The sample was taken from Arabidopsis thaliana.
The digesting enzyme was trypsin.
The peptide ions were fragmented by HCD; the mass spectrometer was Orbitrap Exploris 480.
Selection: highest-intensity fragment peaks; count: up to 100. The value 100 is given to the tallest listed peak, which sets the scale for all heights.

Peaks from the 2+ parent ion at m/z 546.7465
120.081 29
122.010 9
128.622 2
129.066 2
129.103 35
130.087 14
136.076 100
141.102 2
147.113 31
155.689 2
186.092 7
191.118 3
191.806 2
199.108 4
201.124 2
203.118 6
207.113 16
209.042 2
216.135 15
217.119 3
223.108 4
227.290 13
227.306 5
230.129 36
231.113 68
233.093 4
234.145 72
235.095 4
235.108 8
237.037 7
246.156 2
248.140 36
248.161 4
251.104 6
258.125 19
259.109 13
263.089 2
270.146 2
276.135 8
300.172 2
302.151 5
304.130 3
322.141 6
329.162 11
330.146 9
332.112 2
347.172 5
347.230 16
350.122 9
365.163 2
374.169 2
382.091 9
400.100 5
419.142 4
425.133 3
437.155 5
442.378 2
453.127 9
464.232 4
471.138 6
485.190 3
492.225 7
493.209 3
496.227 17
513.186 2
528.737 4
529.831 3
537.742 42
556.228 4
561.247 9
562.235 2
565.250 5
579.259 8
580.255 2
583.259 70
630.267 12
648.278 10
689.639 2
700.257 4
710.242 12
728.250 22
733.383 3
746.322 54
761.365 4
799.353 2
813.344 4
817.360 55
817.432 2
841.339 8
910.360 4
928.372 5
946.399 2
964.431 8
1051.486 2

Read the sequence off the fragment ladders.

Precursor record: m/z 546.7465 | charge 2+ | neutral mass 1091.478 Da.

Start at 19.018 (water plus a proton) and follow the y series from the C-terminus:
y1 147.113: +128.095 = K
y2 234.145: +87.032 = S
y3 347.230: +113.085 = L/I
y4 496.227: +148.997 = C(+45.99)
y5 583.259: +87.032 = S
y6 746.322: +163.063 = Y
y7 817.360: +71.038 = A
y8 964.431: +147.071 = F
Gap from the last y ion to MH+: 128.05 = Q

b series | from N-terminus | start H+ (1.007):
b2 276.135: +275.128 = a gap consistent with F + Q, or K + M(+15.99)
b3 347.172: +71.037 = A

QFAYSC(+45.99)ISK is the matched peptide, and its calculated mass is 1091.478 Da. Caveat: nothing in these steps tells L from I.

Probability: 99%
Peaks accounted for: 136.076 immonium Y, 234.145 y2, 583.259 y5, 817.360 y7, 746.322 y6, 537.742 prec-H2O++, 248.140 a2, 129.103 y1-H2O, 147.113 y1, 120.081 immonium F, 728.250 b6-H2O, 258.125 b2-H2O, 496.227 y4, 347.230 y3, 207.113 int(AY-CO), 216.135 y2-H2O, 130.087 y1-NH3, 259.109 b2-NH3, 329.162 b3-H2O, 382.091 int(YSC(+45.99)-H2O), 330.146 b3-NH3, 350.122 int(SC(+45.99)I), 276.135 b2, 841.339 b7-H2O, 964.431 y8, 235.108 int(AY), 579.259 b5-H2O, 237.037 int(SC(+45.99)), 492.225 b4-H2O, 322.141 int(AYS), 471.138 int(AYSC(+45.99)), 251.104 int(YS), 400.100 int(YSC(+45.99)), 347.172 b3, 928.372 b8-H2O, 565.250 y5-H2O, 437.155 int(SC(+45.99)IS), 223.108 int(YS-CO), 233.093 int(YS-H2O), 235.095 int(C(+45.99)I-CO), 304.130 int(AYS-H2O), 217.119 y2-NH3, 493.209 b4-NH3, 263.089 int(C(+45.99)I), 799.353 y7-H2O, 201.124 int(IS), 332.112 int(SC(+45.99)I-H2O), 209.042 int(SC(+45.99)-CO), 513.186 int(YSC(+45.99)I)